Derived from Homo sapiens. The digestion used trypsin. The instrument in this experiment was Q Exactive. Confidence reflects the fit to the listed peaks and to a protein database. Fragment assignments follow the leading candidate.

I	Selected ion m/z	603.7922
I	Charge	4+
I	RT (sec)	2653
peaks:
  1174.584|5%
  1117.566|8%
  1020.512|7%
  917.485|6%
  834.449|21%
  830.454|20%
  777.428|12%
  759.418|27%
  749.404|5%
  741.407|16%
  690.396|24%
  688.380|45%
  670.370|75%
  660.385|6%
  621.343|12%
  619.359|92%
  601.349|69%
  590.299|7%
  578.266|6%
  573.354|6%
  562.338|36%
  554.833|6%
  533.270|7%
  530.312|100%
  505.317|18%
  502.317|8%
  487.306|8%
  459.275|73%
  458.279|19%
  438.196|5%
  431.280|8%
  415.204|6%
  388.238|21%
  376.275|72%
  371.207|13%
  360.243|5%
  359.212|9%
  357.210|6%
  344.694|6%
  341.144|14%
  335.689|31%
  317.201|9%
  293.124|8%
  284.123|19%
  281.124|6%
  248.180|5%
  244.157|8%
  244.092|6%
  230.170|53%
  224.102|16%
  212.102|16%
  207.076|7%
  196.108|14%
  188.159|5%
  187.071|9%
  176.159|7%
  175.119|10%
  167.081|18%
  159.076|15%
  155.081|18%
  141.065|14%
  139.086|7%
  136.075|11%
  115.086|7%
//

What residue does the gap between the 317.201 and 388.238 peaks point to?
The interval measures 71.037 and matches alanine (A), residue mass 71.037.

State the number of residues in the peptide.
23 residues in total.

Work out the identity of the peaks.
y1: 376.275
y2: 505.317
y3: 562.338
y4: 619.359
y5: 690.396
y6: 777.428
y7: 834.449
y9: 1020.512
y10: 1117.566
y11: 1174.584
b1: 317.201
b2: 388.238
b3: 459.275
b4: 530.312
b5: 601.349
b6: 688.380
b7: 759.418
b8: 830.454
b9: 917.485
y2-H2O: 487.306
y2-H2O++: 244.157
b6-H2O: 670.370
b7-H2O: 741.407
a2: 360.243
a3: 431.280
a4: 502.317
a5: 573.354
a6: 660.385
int(AS-H2O): 141.065
int(PG): 155.081
int(AS): 159.076
int(GE): 187.071
int(GPG): 212.102
int(GEG): 244.092
int(PGE): 284.123
int(GPGE): 341.144
int(PGPGE): 438.196
whole tag: 230.170

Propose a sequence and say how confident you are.
1. [+229.1629]-SAAAASAASGS[+79.9663]PGPGEGSAGGEK[+229.1629] [0.95]

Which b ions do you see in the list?
b1, b2, b3, b4, b5, b6, b7, b8 and b9.